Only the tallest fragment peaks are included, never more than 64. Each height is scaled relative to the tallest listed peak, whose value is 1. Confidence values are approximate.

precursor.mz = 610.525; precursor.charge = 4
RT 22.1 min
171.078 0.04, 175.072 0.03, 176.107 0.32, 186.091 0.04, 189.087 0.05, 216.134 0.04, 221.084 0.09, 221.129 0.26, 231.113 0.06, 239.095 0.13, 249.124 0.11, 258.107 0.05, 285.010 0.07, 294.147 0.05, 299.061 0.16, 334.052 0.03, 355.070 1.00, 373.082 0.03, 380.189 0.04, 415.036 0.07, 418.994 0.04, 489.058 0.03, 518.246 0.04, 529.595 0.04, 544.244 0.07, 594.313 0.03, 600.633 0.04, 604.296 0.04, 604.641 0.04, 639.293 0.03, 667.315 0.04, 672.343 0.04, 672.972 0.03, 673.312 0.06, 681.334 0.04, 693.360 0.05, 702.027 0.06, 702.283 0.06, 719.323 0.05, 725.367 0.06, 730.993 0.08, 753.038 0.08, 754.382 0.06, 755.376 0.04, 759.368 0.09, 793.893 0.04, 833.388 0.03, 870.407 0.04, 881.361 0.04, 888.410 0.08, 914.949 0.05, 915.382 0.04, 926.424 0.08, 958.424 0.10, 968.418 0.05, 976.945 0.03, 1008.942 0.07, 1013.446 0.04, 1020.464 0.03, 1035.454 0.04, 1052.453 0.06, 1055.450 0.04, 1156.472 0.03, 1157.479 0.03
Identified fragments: 294.147 y2 +KM[Oxidation] | 544.244 y4 +SY | 672.343 y5 +K | 759.368 y6 +S | 380.189 y6++ | 888.410 y7 +E | 518.246 y8++ +F | 833.388 y14++ | 958.424 y16++ +SY | 639.293 y16+++ | 1008.942 y17++ +T | 672.972 y17+++ | 1052.453 y18++ +S | 730.993 y19+++ +S | 249.124 b2 +FT | 870.407 y7-H2O | 926.424 y16-CH4SO++ | 1020.464 y18-CH4SO++ | 231.113 b2-H2O | 221.129 a2 | 673.312 y17+++ isotope
Candidate peptides:
- FTSSTSYNRGDSTFESKSYKM[Oxidation] (0.99)
Modifications: oxidation on M21; Formula: C104H155N27O39S; Calculated mass: 2438.0696 Da; Source protein: Fibrinogen alpha chain (FGA, P02671); Protein positions: 583-603; Taxon: Homo sapiens; Observed mass: 2438.071 Da; Residues the ladder does not order: F1-T2, S6-Y7, N8-T13, S18-Y19, K20-M21

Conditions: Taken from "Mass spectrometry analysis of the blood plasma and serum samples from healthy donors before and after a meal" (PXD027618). Biological source: Homo sapiens. Healthy donors gave serum before a meal and 3, 5, 7 and 9 h after a meal to follow how microbiota-derived (non-human) peptides in the bloodstream change over time after food intake. Serum peptidomes were searched against a combined human and human-microbiota protein database. Recorded for this sample: material: blood serum; clinical group: healthy; extract: endogenous peptides (below 10 kDa ultrafiltrate, C18 desalted). No protease was used to prepare these peptides. Measurements were performed with Q Exactive HF as the instrument.